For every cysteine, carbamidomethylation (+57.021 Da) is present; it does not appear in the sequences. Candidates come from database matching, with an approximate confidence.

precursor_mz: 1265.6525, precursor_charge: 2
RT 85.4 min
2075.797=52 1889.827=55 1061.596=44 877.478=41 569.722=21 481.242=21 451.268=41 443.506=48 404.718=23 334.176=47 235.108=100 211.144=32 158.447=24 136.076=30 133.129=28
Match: AYVFIANGFEEVEAITPIDYLR
Reliability: strong
Mods: none | Elemental formula: C119H176N26O35 | Calculated mass: 2529.2791 Da | Error: +4.5 ppm | Intensity explained: 59% | Observed mass: 2529.290 Da | Stretches of unproven order: A1-Y2, I5-E13, A14-I15, T16-D19, Y20-R22
Peak identities:
* 136.076 = imm Y
* 211.144 = int PI
* 235.108 = b(2)
* 334.176 = b(3)
* 451.268 = y(3)
* 481.242 = b(4)
* 877.478 = y(7)
* 1061.596 = y(9)

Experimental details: Experimental condition: material: cell pellet. The digestion used trypsin. Data were collected on Q Exactive.